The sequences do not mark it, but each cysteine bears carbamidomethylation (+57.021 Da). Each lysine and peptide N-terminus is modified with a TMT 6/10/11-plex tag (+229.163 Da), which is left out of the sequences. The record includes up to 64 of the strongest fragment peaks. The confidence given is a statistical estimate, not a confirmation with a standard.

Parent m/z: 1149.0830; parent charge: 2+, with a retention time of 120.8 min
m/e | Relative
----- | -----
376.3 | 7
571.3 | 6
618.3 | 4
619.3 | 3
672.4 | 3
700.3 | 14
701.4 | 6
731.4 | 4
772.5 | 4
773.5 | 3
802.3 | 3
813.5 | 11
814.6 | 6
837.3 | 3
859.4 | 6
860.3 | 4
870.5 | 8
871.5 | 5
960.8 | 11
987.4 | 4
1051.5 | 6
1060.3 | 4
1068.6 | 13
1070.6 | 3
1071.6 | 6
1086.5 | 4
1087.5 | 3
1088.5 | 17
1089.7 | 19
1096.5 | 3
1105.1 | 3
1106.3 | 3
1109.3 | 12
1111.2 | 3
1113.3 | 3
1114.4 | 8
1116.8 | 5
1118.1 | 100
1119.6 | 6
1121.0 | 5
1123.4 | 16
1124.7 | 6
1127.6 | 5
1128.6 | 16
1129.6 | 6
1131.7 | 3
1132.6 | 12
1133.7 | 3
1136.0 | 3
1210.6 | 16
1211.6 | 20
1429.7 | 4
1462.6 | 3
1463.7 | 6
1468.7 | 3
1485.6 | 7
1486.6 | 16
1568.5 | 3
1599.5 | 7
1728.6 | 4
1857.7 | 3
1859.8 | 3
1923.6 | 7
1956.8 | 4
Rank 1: LLCEELCSLNPM[Oxidation]TDK
Confidence: possible
Peak identities:
y1 376.3
b6 987.4
a7 1119.6
y8-H2O 1132.6

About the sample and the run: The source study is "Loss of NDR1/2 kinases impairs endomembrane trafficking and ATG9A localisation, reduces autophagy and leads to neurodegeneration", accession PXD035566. Sample organism: Mus musculus. The sample: strain: C57BL/6J background; material: hippocampus; time: postnatal day 20; extract: total proteome (phospho-enrichment flow-through), high-pH reversed-phase fraction; tmt mix: 5 control and 5 Ndr1/2 double knockout hippocampi; fraction: high-pH fraction 4. Proteins were digested with trypsin. Data were collected with CID fragmentation on Orbitrap Eclipse. Fragments were measured at unit resolution, so match them within 0.5 m/z.